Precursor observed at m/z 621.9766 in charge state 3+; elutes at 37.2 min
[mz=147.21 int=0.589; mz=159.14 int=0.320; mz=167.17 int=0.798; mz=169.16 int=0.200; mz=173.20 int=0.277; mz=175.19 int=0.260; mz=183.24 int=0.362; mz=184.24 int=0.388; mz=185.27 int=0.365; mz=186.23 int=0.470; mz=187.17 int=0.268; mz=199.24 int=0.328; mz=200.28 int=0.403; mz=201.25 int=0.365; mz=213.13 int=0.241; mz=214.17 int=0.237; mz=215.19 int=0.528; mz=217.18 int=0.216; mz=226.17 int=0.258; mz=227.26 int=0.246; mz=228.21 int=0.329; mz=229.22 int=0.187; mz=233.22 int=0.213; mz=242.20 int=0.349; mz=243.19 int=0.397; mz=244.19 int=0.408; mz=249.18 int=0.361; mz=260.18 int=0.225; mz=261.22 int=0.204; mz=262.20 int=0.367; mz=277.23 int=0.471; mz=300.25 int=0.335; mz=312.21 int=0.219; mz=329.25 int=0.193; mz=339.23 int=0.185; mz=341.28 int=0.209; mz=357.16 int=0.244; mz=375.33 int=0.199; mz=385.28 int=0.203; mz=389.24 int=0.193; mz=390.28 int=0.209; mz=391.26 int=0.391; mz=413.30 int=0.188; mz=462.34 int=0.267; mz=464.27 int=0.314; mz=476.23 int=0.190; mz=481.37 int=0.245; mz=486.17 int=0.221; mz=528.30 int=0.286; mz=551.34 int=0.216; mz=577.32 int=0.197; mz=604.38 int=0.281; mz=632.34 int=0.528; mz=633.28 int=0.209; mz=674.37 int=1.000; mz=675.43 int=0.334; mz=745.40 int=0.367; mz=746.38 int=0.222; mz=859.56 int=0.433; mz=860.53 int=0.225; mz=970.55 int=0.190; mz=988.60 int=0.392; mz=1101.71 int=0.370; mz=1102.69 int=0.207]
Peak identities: 147.21 [y_1 +K]; 262.20 [y_2 +D]; 375.33 [y_3 +L]; 462.34 [y_4 +S]; 577.32 [y_5 +D]; 674.37 [y_6 +P]; 988.60 [y_9 +EGK]; 1101.71 [y_10 +L]; 551.34 [y_10(2+)]; 260.18 [b_2 +QM]; 970.55 [y_9-18]; 242.20 [b_2-18]; 243.19 [b_2-17]; 389.24 [b_3-18]; 390.28 [b_3-17]; 632.34 [b_5-18]; 745.40 [b_13(2+) or b_6-18]; 859.56 [y_8 or b_15(2+)]; 675.43 [y_6 iso1]; 1102.69 [y_10 iso1]
Sequences that fit:
* QMFENILEGKPDSLDK, confident, 99%
Formula: C81H130N20O28S; Calculated mass: 1862.9084 Da; Precursor error: -0.2 ppm; Share of listed intensity explained: 35%; Backbone bonds with an ion: 9 of 15; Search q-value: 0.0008; Source protein: Leucine-rich repeat-containing protein DDB_G0290503 (LOC113219404, A0A7M7SSA8); Residues: 1530-1545; Taxon: Apis mellifera; Neutral mass: 1862.908 Da

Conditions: Biological source: Apis mellifera. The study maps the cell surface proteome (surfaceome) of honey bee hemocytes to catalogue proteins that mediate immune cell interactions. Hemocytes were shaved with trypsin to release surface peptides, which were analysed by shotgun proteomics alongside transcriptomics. Sample details: material: hemocytes; extract: cell-surface tryptic shaving peptides. Peptides were produced with trypsin as the protease. How were the spectra acquired? On Orbitrap Exploris 240, using HCD. Fragment m/z values are accurate only to about 0.5.